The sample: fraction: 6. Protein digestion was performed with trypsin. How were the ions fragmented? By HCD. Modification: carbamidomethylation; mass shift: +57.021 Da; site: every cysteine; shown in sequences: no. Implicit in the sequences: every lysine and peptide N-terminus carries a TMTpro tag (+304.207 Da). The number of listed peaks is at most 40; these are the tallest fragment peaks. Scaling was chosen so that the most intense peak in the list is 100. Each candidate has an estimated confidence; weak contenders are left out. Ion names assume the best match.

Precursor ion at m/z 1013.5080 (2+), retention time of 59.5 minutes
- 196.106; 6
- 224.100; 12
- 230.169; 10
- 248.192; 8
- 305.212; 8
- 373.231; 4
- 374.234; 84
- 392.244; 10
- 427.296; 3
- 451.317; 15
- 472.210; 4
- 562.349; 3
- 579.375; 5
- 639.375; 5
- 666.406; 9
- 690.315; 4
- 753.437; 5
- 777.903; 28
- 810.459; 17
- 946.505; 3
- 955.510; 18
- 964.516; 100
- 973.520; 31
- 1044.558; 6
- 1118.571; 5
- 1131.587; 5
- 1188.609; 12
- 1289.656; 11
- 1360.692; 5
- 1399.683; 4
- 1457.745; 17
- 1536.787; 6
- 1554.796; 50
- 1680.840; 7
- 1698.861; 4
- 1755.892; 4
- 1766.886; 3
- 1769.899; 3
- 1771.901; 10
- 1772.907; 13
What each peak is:
ion	m/z
parent-H3PO4^2	964.516
y13	1554.796
y6	973.520
y13^2	777.903
b8-H3PO4	955.510
y12	1457.745
y5	810.459
y1	451.317
y9	1188.609
y10	1289.656
y3	666.406
tag ion	305.212
y7	1044.558
y13-H2O	1536.787
y4	753.437
y11	1360.692
b9-H3PO4	1118.571
y8	1131.587
y2	579.375
b4-H3PO4	639.375
b1	472.210
y2-NH3	562.349
Interpretation: S(+79.97)PPATGSAYGSSQK - 99%
Monoisotopic mass: 2025.0065 Da; Mass error: -2.5 ppm; Share of listed intensity explained: 66%; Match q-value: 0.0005; Precursor neutral mass: 2025.001 Da; Order taken from the database: none